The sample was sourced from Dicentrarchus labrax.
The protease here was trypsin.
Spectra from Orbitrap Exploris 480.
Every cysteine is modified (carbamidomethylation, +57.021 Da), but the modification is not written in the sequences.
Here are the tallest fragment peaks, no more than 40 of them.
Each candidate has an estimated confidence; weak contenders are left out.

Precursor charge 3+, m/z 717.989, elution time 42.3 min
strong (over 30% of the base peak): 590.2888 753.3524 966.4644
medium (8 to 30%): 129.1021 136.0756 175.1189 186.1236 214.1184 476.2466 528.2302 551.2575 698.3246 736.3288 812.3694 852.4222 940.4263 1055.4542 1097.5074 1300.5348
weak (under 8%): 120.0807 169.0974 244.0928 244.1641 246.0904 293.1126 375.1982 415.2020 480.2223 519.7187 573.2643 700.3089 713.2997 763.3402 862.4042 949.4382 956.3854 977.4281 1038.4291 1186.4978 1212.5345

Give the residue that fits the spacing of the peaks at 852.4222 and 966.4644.
The spacing comes out at 114.0422. That corresponds to asparagine (N), residue mass 114.0429.

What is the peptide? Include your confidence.
1. VNEHAFNQDMNVYNTAER (confidence 99%)

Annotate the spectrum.
imm(F) 120.0807 | imm(Y) 136.0756 | y1 175.1189 | a2 186.1236 | b2 214.1184 | int(NE) 244.0928 | int(MN) 246.0904 | y3 375.1982 | y4 476.2466 | b4 480.2223 | b9-NH3²⁺ 519.7187 | b9²⁺ 528.2302 | b5 551.2575 | y5-NH3 573.2643 | y5 590.2888 | b6 698.3246 | b12²⁺ 700.3089 | y6-NH3 736.3288 | y6 753.3524 | b7 812.3694 | y7 852.4222 | b8 940.4263 | y8-NH3 949.4382 | y8 966.4644 | b9-NH3 1038.4291 | b9 1055.4542 | y9 1097.5074 | b10 1186.4978 | y10 1212.5345 | b11 1300.5348

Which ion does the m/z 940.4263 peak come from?
That's b8 at m/z 940.4263, in other words the first 8 residues (VNEHAFNQ), charge 1+.

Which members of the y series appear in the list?
y1, y3, y4, y5, y6, y7, y8, y9 and y10.

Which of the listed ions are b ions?
b2, b4, b5, b6, b7, b8, b9, b10, b11 and b12.

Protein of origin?
Vitellogenin domain-containing protein (apobb.1, A0A8C4GX89), residues 1881 to 1898.